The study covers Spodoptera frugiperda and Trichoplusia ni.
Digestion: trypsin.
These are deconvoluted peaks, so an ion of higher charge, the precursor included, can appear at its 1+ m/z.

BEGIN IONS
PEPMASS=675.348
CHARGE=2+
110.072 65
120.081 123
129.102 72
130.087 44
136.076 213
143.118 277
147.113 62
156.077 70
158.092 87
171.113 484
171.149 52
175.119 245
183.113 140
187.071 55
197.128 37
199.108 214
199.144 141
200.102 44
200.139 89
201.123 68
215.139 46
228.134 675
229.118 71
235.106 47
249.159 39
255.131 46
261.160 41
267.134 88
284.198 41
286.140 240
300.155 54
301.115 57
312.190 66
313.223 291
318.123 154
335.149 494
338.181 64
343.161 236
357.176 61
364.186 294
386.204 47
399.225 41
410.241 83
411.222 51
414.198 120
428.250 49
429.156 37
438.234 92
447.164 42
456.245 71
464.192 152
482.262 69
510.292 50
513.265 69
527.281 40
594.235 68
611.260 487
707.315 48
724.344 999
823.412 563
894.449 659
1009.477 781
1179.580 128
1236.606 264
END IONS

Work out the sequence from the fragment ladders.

The precursor has m/z 675.348 and charge 2+, which gives a neutral mass of 1348.681 Da.

y ions: C-terminus first, starting mass water plus a proton (19.018):
y1 175.119: +156.101 = R
y2 335.149: +160.030 = C(+57.02)
y3 464.192: +129.043 = E
y4 611.260: +147.068 = F
y5 724.344: +113.084 = L/I
y6 823.412: +99.068 = V
y7 894.449: +71.037 = A
y8 1009.477: +115.028 = D
y10 1179.580: +170.103 = a gap that may be A + V, or G + L/I (this step gives no order)
y11 1236.606: +57.026 = G
Remainder from the last y ion to MH+: 113.08 = L/I

b ladder from the N-terminus, baseline proton = 1.007:
b2 171.113: +170.106 = a gap that may be A + V, or G + L/I (this step gives no order)
b3 228.134: +57.021 = G
b5 456.245: +228.111 = a gap that may be D + L/I, or E + V, or M + P (this step gives no order)
b6 527.281: +71.036 = A

Across the two ladders, b 228.134 to the complement of y 1009.477: 113.08 = L/I

Assigned peptide LGGLDAVLFEC[Carbamidomethyl]R, theoretical mass 1348.681 Da. The mass differences alone cannot distinguish L from I.

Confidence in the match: secure
Peak labels:
| m/z | ion |
|---|---|
| 120.081 | imm F |
| 143.118 | a2 |
| 158.092 | y1-NH3 |
| 171.113 | b2 |
| 175.119 | y1 |
| 187.071 | internal-DA |
| 200.139 | a3 |
| 201.123 | internal-LD-CO |
| 228.134 | b3 |
| 229.118 | internal-LD |
| 261.160 | internal-LF |
| 284.198 | internal-AVL |
| 286.140 | internal-GLD |
| 300.155 | internal-LDA |
| 318.123 | y2-NH3 |
| 335.149 | y2 |
| 343.161 | internal-GGLD |
| 357.176 | internal-GLDA |
| 399.225 | internal-LDAV |
| 428.250 | a5 |
| 438.234 | b5-H2O |
| 447.164 | y3-NH3 |
| 456.245 | b5 |
| 464.192 | y3 |
| 527.281 | b6 |
| 594.235 | y4-NH3 |
| 611.260 | y4 |
| 707.315 | y5-NH3 |
| 724.344 | y5 |
| 823.412 | y6 |
| 894.449 | y7 |
| 1009.477 | y8 |
| 1179.580 | y10 |
| 1236.606 | y11 |